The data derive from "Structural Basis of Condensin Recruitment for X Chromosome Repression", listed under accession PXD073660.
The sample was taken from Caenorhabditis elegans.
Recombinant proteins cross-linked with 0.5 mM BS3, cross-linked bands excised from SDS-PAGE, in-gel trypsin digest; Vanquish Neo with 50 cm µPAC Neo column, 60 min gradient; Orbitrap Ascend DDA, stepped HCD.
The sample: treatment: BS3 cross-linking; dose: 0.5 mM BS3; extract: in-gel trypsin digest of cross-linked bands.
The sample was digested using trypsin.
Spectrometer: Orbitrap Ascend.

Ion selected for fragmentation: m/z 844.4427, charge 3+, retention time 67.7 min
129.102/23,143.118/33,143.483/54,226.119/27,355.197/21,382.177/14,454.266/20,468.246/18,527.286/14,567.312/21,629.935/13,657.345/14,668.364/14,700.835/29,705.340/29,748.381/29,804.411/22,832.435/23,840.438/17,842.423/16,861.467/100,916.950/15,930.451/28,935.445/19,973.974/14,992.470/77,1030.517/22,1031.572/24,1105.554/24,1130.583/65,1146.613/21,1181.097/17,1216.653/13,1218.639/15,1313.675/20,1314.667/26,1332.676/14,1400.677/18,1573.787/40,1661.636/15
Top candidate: [Carbamidomethyl]-ITTVLNMKPEEILGMVEEAAGTK
Estimated probability: 0.75
Neutral mass: 2530.306 Da
Peak labels:
y(1)-H2O 129.102
a(1) 143.118
b(3)-H2O 355.197
b(4)-H2O 454.266
b(11) 2+ 657.345
y(7) 705.340
y(8) 804.411
y(16)-H2O 2+ 842.423
y(17) 2+ 916.950
y(9) 935.445
y(18) 2+ 973.974
y(10) 992.470
y(19) 2+ 1030.517
y(11) 1105.554
y(21) 2+ 1130.583
y(22) 2+ 1181.097
y(12) 1218.639
b(11) 1313.675
y(15) 1573.787